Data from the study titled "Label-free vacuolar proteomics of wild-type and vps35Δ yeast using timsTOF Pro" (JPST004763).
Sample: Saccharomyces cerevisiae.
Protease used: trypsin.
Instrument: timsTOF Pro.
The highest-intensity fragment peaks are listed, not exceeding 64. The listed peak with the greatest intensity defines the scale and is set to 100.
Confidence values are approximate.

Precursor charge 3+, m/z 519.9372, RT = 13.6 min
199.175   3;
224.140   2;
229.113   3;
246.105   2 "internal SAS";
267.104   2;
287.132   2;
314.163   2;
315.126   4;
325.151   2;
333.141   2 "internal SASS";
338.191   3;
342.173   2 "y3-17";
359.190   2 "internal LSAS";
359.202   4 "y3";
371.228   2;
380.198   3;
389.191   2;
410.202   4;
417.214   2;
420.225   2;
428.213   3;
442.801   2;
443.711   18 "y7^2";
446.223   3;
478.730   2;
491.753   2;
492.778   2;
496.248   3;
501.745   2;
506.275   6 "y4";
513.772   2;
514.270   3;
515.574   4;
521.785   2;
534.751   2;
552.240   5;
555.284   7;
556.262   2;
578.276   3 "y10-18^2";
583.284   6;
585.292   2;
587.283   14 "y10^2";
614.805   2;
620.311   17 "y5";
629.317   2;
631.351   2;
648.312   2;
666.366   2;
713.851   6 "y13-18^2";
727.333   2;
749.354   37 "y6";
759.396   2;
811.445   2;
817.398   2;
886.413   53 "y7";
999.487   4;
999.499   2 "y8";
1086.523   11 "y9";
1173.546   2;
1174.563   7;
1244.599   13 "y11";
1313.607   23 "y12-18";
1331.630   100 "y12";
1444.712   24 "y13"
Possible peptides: {"ILSASSIHENFPSR": 0.99}
Mods: none | Chemical formula: C68H108N20O22 | Theoretical neutral mass: 1556.7947 Da | Error: -3.2 ppm | Explained intensity: 74% | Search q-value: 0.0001 | Source protein: Protein NSG2 (NSG2, P53898) | Location: 88-101